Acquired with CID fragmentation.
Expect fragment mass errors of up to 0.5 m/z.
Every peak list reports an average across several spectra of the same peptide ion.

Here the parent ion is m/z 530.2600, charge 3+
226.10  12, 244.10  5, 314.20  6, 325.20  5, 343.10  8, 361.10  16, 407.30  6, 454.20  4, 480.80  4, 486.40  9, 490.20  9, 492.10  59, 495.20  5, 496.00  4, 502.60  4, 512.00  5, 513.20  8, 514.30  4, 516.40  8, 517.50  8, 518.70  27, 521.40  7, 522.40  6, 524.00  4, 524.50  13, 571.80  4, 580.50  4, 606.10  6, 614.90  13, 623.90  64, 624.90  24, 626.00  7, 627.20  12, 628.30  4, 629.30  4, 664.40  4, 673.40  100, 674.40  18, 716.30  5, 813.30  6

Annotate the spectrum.
m/z 361.10: y2
m/z 490.20: y3
m/z 627.20: y4
m/z 314.20: y4 2+
m/z 813.30: y5
m/z 480.80: y6 2+
m/z 516.40: y7 2+
m/z 623.90: y9 2+
m/z 673.40: y10 2+
m/z 492.10: y11 3+
m/z 244.10: b2
m/z 226.10: b2-H2O
m/z 325.20: b3-H2O
m/z 614.90: b10 2+ or y9-H2O 2+
m/z 524.50: prec-H2O 3+
m/z 628.30: y4 M+1

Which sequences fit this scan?
DKVSQAFWHEWR
Chance of being right: 0.99
Competing matches: -

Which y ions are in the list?
y2, y3, y4, y5, y6, y7, y9, y10 and y11.

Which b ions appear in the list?
b2.